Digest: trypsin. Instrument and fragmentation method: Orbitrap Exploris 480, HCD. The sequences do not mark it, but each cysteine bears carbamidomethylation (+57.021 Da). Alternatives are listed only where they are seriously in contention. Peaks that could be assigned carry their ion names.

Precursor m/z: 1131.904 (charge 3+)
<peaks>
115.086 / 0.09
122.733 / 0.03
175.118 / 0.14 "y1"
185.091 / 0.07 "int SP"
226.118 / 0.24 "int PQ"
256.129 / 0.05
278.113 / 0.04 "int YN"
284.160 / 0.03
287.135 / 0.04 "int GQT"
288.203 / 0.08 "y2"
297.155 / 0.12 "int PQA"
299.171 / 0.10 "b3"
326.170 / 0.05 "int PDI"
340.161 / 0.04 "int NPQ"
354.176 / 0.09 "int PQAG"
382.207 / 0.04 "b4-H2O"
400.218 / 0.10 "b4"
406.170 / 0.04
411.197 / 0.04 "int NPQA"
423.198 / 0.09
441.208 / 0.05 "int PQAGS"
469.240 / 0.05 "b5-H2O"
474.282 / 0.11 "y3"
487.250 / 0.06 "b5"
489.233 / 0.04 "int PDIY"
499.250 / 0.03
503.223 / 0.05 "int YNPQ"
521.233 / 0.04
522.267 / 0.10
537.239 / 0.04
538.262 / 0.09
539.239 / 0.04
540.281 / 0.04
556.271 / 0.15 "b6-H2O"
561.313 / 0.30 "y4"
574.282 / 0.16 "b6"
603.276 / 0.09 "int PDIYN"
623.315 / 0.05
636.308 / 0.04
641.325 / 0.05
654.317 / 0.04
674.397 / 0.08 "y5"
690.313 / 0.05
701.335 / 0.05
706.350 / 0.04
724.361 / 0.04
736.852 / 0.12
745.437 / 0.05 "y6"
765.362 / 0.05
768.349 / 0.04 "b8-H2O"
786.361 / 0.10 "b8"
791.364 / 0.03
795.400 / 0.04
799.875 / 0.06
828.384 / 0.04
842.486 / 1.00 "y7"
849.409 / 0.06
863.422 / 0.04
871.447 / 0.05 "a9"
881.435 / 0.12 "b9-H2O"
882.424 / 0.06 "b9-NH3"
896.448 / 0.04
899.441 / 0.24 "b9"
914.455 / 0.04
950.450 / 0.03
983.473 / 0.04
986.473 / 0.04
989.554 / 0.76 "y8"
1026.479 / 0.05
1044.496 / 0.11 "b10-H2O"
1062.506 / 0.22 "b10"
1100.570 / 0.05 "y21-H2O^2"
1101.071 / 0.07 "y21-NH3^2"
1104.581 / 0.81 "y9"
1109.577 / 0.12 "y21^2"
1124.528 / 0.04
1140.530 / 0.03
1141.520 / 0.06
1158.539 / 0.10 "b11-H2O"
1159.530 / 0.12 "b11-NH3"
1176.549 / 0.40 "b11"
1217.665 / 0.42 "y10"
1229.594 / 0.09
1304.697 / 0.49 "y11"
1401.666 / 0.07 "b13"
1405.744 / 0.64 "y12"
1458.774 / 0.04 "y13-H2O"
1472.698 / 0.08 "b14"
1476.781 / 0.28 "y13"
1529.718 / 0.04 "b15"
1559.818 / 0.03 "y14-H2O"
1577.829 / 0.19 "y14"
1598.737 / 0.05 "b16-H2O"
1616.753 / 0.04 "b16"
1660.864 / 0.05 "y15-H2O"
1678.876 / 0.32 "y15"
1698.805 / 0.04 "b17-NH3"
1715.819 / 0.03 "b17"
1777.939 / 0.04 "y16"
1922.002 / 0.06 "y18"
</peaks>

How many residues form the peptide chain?
32 residues in total.

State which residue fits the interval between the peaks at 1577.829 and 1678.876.
The two peaks differ by 101.047; this matches threonine (T), residue mass 101.048.

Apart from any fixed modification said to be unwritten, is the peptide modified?
No, none.

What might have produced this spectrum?
IGQTSSPDIYNPQAGSVTTATSLDFPALSWLR
Confidence: 0.99

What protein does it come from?
Glycinin G1 (GY1, P04776, Glycine max), residues 325 to 356.